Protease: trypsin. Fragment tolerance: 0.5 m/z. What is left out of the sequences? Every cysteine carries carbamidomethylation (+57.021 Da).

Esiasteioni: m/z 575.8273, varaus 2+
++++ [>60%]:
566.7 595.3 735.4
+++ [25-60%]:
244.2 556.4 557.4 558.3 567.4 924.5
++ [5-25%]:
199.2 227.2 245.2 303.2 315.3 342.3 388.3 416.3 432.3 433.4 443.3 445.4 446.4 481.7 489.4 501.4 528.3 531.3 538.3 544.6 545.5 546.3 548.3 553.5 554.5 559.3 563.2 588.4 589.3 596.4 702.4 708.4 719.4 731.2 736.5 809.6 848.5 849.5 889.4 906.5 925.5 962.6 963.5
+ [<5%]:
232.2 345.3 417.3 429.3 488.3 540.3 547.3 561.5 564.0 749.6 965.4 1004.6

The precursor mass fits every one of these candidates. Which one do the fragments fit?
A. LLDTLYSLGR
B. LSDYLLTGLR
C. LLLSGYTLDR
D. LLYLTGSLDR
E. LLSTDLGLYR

The answer is LLDTLYSLGR, option A. Matches (b and y ions) = 12 for A, 3 for B, 2 for C, 3 for D and 3 for E.

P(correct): 99%
Labelled peaks: 199.2 (a2) | 227.2 (b2) | 232.2 (y2) | 342.3 (b3) | 345.3 (y3) | 432.3 (y4) | 433.4 (y4 isotope) | 443.3 (b4) | 528.3 (a5) | 538.3 (b5-H2O) | 556.4 (b5) | 566.7 (precursor-H2O^2) | 595.3 (y5) | 596.4 (y5 isotope) | 708.4 (y6) | 719.4 (b6) | 809.6 (y7) | 906.5 (y8-H2O) | 924.5 (y8) | 925.5 (y8 isotope)